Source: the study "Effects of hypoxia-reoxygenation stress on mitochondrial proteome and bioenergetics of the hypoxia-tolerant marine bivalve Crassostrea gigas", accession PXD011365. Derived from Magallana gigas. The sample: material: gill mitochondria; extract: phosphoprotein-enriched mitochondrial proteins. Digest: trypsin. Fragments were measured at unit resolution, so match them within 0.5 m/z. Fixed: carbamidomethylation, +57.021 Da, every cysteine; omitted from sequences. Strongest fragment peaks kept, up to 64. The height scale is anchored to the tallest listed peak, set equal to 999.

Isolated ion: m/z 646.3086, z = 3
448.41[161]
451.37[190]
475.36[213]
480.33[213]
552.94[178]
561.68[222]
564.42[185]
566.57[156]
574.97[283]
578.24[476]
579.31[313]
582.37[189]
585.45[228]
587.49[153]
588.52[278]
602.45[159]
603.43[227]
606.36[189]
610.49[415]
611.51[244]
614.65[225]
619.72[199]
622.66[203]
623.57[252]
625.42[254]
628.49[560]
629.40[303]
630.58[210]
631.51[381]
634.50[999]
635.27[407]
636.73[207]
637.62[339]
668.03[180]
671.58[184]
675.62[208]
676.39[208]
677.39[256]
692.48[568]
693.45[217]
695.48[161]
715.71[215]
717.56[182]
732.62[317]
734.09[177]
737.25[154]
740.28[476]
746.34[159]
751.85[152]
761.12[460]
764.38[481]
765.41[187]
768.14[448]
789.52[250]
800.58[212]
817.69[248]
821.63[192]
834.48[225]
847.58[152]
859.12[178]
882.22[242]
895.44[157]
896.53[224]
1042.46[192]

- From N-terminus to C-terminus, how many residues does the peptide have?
  It contains 17 residues.

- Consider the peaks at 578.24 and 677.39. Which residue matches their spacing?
  Subtraction gives 99.15, which matches the residue mass of valine (V) (99.07).

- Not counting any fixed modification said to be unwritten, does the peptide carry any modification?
  No.

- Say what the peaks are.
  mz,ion
764.38,y6
578.24,y4
761.12,y13(2+)
732.62,y12(2+)
677.39,y5
882.22,b16(2+)
603.43,b6
1042.46,b10
765.41,y6 13C
668.03,y11(2+)
895.44,y7
587.49,b11(2+)

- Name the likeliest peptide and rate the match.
  DSTLGEIVNLMSVDCQR (very strong)